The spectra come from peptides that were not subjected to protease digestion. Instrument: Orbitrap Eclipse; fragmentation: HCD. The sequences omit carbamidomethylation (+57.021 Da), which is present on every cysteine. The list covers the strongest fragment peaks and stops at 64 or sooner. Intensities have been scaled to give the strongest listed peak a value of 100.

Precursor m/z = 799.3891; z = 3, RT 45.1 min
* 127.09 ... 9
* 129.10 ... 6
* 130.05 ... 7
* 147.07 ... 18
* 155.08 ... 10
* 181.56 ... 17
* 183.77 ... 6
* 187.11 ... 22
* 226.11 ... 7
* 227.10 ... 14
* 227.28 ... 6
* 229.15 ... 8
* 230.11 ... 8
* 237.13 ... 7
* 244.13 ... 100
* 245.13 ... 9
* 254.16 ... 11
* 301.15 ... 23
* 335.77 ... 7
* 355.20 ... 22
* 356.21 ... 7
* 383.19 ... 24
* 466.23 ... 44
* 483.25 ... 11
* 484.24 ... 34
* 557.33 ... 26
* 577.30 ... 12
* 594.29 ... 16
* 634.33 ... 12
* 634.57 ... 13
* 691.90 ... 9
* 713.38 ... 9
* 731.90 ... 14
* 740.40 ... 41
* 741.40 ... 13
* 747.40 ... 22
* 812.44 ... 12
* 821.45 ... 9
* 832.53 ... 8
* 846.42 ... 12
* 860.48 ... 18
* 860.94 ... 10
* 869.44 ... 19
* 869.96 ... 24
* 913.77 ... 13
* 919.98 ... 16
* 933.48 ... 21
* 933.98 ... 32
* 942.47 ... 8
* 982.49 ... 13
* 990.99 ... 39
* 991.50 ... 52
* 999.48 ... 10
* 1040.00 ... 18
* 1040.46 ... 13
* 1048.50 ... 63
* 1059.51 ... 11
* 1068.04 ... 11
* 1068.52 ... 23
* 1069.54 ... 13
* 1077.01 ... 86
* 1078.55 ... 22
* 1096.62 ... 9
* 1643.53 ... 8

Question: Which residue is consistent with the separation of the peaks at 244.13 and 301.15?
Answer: Difference 57.02, in line with glycine (G) (residue mass 57.02).

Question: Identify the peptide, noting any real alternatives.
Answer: RPPPEGLLPRPPGDSGNQDDGPQ (confidence 99%)

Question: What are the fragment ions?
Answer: y1+ = 147.07, y2+ = 244.13, y3+ = 301.15, b2+ = 254.16, b5+ = 577.30, b6+ = 634.33, b7+ = 747.40, b10++ = 557.33, b14++ = 740.40, b16++ = 812.44, b17++ = 869.44, b18++ = 933.48, b19++ = 990.99, b20++ = 1048.50, b21++ = 1077.01, y1-NH3+ = 130.05, y2-NH3+ = 227.10, b2-NH3+ = 237.13, b10-NH3+ = 1096.62, b14-NH3++ = 731.90, b17-NH3++ = 860.94, b19-NH3++ = 982.49, b20-NH3++ = 1040.00, b21-H2O++ = 1068.04, b21-NH3++ = 1068.52, internal-PG-CO = 127.09, internal-PG = 155.08, b18++ iso1 = 933.98, b19++ iso1 = 991.50

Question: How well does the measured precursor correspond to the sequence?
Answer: m/z calculated: 799.3912. Resulting error: -2.6 ppm.

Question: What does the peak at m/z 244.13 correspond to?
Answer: m/z 244.13: y2+, the last 2 residues (PQ), charge 1+.